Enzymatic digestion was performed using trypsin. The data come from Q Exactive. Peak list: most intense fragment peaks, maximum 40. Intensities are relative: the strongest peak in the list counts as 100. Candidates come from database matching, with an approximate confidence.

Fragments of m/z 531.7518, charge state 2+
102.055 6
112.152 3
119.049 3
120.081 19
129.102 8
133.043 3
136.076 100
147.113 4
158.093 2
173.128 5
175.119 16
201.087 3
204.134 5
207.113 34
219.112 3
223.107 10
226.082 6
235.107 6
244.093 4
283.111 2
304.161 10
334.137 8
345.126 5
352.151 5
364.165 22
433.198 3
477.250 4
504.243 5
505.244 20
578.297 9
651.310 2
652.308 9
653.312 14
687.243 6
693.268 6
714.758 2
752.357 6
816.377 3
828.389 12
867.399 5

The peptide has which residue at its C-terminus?
K, lysine.

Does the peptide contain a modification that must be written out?
Yes, list carbamidomethylation on C7.

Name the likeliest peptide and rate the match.
AYSYTLC(+57.02)GK (99%)

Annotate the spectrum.
129.102: y1-H2O | 133.043: immonium C(cam) | 136.076: immonium Y | 147.113: y1 | 204.134: y2 | 207.113: a2 | 235.107: b2 | 334.137: internal SYT-H2O | 352.151: internal SYT | 364.165: y3 | 477.250: y4 | 578.297: y5 | 828.389: y7

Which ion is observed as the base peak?
You are looking at immonium Y at m/z 136.076, which corresponds to the immonium ion of tyrosine.